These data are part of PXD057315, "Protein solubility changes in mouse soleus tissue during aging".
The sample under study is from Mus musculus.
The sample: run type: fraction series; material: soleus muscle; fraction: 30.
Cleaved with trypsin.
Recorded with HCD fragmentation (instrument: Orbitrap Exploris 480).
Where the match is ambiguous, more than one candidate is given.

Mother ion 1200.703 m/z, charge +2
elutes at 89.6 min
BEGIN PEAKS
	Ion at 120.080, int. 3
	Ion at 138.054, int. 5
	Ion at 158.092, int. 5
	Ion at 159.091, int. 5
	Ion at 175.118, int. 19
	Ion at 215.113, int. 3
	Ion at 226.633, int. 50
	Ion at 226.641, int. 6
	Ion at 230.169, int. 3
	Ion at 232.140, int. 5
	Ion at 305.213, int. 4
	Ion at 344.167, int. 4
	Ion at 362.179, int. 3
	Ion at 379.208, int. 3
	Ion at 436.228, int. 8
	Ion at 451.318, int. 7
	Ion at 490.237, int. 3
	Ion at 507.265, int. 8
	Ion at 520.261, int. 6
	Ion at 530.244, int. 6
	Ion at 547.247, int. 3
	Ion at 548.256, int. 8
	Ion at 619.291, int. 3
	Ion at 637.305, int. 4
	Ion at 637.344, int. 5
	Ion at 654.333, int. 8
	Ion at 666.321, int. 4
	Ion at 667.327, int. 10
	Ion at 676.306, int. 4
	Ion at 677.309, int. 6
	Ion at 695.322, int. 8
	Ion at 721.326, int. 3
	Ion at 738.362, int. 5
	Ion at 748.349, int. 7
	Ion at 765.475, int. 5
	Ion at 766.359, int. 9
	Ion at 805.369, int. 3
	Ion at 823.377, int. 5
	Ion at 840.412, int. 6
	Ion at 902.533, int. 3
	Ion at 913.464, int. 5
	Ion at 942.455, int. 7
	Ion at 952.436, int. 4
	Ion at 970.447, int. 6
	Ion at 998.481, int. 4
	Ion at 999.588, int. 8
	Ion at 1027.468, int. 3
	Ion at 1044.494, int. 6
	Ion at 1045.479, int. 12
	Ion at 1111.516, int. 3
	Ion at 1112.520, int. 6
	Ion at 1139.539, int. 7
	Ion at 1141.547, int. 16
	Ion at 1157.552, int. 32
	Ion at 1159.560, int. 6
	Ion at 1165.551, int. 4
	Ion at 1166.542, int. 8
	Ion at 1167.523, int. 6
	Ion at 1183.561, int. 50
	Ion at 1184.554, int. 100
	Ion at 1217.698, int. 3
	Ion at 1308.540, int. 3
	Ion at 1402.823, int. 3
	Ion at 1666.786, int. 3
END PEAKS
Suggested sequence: (+304.21)-SSSAPLSLVALAPHSVQK(+304.21)
Certainty: 90%
Modifications: a TMTpro tag on the N-terminus and a TMTpro tag on K18
Molecular formula: C95[13C]14H184N24[15N]4O31
Calculated mass: 2399.4033 Da
Explained intensity: 6%
Backbone bonds with an ion: 6 of 17
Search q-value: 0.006
Protein: Nascent polypeptide-associated complex subunit alpha, muscle-specific form (Naca, P70670)
Measured neutral mass: 2399.391 Da
Residues whose order the peaks leave open: S1-A4, P5-A10, L11-A12, S15-Q17
Annotated peaks:
* 305.213 = cleaved tag
* 451.318 = y1+
* 637.344 = b4+
* 765.475 = y4+
* 902.533 = y5+
* 999.588 = y6+
* 1217.698 = b10+